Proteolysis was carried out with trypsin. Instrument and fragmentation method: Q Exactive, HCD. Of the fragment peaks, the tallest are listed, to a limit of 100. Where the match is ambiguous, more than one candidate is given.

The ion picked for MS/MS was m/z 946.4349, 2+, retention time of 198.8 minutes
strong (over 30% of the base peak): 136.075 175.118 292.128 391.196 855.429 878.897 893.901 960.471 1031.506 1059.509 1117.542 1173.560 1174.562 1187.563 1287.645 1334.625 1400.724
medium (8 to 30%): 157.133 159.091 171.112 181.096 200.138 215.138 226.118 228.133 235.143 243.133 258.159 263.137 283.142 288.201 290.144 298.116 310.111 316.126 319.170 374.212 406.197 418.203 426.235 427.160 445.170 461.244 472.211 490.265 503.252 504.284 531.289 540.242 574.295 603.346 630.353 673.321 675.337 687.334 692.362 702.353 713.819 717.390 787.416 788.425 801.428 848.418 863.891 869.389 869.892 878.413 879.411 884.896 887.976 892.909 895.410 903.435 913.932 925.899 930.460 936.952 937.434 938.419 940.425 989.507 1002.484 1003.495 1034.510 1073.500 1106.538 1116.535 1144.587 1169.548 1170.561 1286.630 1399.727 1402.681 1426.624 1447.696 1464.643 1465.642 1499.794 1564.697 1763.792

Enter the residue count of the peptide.
Number of residues: 15.

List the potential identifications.
EWELFQEEVQAEAQR
Reliability: strong

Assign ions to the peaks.
y1 at 175.12 | y9 at 1059.51 | y10 at 1187.56 | y11 at 1334.63 | b2-H2O at 298.12 | y8 at 930.46 | b3-H2O at 427.16 | b3 at 445.17 | y6 at 702.35 | y5 at 574.30 | p-H2O^2 at 937.43 | y3 at 374.21 | y12 at 1447.70 | y10-NH3 at 1170.56 | b4-H2O at 540.24 | y7 at 801.43 | imm W at 159.09 | y4 at 503.25 | y10-H2O at 1169.55 | b2 at 316.13
Probably co-isolated: YQVVLLGGGFPAPVGDGSR [z=2] - b2 at 292.13 | y3 at 319.17 | b3 at 391.20 | b4 at 490.27 | b5 at 603.35 | y9 at 855.43 | y12 at 1116.54 | y13 at 1173.56 | y15 at 1399.73